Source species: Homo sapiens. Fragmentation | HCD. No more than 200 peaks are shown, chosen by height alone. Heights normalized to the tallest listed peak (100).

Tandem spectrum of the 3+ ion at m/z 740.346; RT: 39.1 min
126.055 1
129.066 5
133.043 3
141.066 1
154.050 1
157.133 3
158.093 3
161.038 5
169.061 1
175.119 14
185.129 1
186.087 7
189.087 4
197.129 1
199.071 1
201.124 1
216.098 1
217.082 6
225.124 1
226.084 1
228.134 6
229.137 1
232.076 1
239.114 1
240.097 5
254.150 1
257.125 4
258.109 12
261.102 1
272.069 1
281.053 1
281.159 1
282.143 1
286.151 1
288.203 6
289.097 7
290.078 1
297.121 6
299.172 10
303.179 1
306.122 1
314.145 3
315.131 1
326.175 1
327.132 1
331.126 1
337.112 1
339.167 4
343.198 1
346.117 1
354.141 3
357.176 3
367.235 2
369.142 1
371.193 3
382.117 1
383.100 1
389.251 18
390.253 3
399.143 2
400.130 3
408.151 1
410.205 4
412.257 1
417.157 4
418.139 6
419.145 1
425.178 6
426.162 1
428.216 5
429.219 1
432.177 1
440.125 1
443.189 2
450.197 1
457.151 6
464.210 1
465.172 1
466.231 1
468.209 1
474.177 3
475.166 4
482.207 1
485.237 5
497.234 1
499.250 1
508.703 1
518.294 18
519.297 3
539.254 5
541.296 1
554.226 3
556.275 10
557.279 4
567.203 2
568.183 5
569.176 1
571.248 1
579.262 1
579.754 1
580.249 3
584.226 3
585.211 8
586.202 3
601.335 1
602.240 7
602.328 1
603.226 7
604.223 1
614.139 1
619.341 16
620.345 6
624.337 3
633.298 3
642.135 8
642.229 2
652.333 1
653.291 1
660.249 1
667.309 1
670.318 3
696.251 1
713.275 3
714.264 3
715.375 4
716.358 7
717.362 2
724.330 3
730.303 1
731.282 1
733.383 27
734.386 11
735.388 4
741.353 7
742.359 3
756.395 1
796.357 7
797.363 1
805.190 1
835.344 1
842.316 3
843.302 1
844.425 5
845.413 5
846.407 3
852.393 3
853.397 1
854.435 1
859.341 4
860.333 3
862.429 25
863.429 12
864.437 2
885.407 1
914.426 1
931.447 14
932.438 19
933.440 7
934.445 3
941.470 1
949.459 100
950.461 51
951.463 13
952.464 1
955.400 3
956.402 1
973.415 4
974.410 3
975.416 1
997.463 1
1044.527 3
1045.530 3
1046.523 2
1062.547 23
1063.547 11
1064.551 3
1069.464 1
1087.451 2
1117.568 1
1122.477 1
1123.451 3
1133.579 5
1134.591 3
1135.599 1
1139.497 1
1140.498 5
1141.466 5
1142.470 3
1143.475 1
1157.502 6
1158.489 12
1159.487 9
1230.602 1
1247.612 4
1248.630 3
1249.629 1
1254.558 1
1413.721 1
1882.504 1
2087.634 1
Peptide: C(+57.02)QQGQGAEINAISENTETLR (99%)
Molecular formula: C88H147N29O36S | Cleavages seen: 15 of 19 | From protein: Thrombospondin-2 (THBS2, P35442) | Protein positions: 226-245 | Taxon: Homo sapiens | Precursor neutral mass: 2218.016 Da | Residues the ladder does not order: C1-Q2, G6-E8, I9-N10
Labelled peaks: int(GA) 129.066; a1 133.043; int(AI-CO) 157.133; y1-NH3 158.093; y1 175.119; int(AI) 185.129; int(QG) 186.087; int(SE-CO) 189.087; int(SE-H2O) 199.071; int(IS) 201.124; int(NT) 216.098; int(SE) 217.082; int(IN) 228.134; int(IN) isotope 229.137; int(GAE-H2O) 240.097; int(QQ) 257.125; int(GAE) 258.109; a2 261.102; b2-NH3 272.069; y2 288.203; b2 289.097; int(INA) 299.172; int(QQG) 314.145; int(SEN) 331.126; int(EIN-H2O) 339.167; int(EIN) 357.176; int(GAEI) 371.193; y3 389.251; y3 isotope 390.253; b3-H2O 399.143; b3-NH3 400.130; int(INAI) 412.257; b3 417.157; int(AEIN) 428.216; int(AEIN) isotope 429.219; b4-NH3 457.151; y8-H2O^2 466.231; b4 474.177; y4 518.294; y4 isotope 519.297; b5-H2O 584.226; b5-NH3 585.211; y5-H2O 601.335; b5 602.240; y5 619.341; y5 isotope 620.345; b6-NH3 642.229; y6-H2O 715.375; y6-NH3 716.358; y6-NH3 isotope 717.362; y6 733.383; y6 isotope 734.386; y6 2nd isotope 735.388; b8-NH3 842.316; y7-H2O 844.425; b8 859.341; y7 862.429; y7 isotope 863.429; y7 2nd isotope 864.437; y8-H2O 931.447; y8-NH3 932.438; y8-NH3 isotope 933.440; y8-NH3 2nd isotope 934.445; y8 949.459; y8 isotope 950.461; y8 2nd isotope 951.463; y8 3rd isotope 952.464; b9-NH3 955.400; b9-NH3 isotope 956.402; y9-H2O 1044.527; y9-H2O isotope 1045.530; y9 1062.547; y9 isotope 1063.547; y9 2nd isotope 1064.551; y10 1133.579; y10 isotope 1134.591; y10 2nd isotope 1135.599; b11-H2O 1139.497; b11 1157.502; y11-NH3 1230.602